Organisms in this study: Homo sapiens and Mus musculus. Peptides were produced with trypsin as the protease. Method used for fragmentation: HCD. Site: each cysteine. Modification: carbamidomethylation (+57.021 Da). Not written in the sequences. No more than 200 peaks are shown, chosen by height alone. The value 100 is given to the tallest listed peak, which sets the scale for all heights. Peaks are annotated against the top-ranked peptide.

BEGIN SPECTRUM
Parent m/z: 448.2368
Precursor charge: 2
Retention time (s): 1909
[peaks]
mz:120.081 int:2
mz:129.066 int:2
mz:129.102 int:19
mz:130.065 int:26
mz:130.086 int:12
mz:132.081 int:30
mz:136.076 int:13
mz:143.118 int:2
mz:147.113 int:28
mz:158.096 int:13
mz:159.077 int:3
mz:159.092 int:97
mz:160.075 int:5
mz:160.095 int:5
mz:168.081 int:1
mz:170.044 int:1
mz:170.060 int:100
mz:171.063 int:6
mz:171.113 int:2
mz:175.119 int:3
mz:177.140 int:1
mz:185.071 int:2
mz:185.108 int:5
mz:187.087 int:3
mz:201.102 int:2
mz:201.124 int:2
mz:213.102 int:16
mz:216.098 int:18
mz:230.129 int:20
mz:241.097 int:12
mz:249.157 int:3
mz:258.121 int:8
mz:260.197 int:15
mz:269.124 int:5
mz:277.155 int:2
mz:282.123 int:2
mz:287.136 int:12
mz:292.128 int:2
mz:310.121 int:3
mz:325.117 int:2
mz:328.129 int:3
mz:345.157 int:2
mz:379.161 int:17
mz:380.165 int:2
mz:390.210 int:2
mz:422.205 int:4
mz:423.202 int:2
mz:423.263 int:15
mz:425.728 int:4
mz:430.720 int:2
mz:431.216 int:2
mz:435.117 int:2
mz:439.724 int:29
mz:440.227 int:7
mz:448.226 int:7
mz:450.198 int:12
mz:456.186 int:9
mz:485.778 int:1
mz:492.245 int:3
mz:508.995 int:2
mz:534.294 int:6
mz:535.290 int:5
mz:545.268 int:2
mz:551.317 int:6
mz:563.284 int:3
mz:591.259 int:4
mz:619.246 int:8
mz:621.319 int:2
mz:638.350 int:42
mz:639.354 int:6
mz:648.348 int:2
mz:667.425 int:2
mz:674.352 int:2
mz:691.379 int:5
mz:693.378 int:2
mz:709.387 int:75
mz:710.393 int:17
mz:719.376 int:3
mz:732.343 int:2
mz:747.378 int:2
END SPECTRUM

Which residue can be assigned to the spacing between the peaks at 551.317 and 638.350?
The two peaks differ by 87.033; this matches serine (S), residue mass 87.032.

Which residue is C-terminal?
The residue is lysine (K).

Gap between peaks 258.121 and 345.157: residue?
Spacing 87.036 -> serine (S), residue mass 87.032.

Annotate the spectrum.
y1 +K = 147.113, y2 +L = 260.197, y3 +Y = 423.263, y4 +Q = 551.317, y5 +S = 638.350, y6 +A = 709.387, b2 +WA = 258.121, b3 +S = 345.157, y1-H2O = 129.102, y1-NH3 = 130.086, y4-NH3 = 534.294, y5-NH3 = 621.319, y6-H2O = 691.379, b4-NH3 = 456.186, b5-NH3 = 619.246, a2 = 230.129, prec-NH3++ = 439.724, internal AS = 159.077, internal SQ = 216.098, internal ASQ-H2O = 269.124, internal YL = 277.155, internal ASQ = 287.136, internal QY = 292.128, internal SQY = 379.161, internal ASQY = 450.198, internal SQYL = 492.245, imm(Y) = 136.076, imm(W) = 159.092, imm(W) iso1 = 160.095, internal SQY iso1 = 380.165, prec-NH3++ iso1 = 440.227, y5 iso1 = 639.354, y6 iso1 = 710.393

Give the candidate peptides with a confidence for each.
WASQYLK
Reliability: 0.99